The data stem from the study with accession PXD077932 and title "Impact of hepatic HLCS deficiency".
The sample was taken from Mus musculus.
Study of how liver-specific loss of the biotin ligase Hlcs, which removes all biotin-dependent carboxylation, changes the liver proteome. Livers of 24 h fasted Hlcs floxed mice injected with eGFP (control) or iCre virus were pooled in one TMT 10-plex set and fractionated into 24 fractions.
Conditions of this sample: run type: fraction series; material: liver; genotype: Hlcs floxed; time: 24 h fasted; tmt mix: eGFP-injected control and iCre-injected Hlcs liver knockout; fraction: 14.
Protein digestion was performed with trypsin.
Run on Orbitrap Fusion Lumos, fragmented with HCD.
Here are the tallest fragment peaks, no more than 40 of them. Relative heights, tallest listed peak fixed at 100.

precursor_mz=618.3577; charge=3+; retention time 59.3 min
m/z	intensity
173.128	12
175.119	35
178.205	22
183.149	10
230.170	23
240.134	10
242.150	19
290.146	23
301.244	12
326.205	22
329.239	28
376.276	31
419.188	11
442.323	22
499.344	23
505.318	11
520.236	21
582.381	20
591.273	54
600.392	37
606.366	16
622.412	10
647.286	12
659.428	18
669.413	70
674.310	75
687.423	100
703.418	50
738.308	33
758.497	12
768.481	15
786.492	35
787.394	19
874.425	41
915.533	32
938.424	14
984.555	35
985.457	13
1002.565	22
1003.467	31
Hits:
- LQESLPILQQPTEK(tmt) - strong, 85%
Formula: C80[13C]4H142N19[15N]O26 | Explained intensity: 14% | Bond coverage: 5 of 13 | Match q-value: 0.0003 | Protein match: Perilipin-3 (Plin3, Q9DBG5) | Protein positions: 103-116 | Protein's organism: Mus musculus | Observed mass: 1852.051 Da | Stretches of unproven order: L1-Q2, E3-Q10
Labelled peaks:
  376.276 y1
  505.318 y2
  606.366 y3
  703.418 y4
  242.150 b2
  230.170 tag ion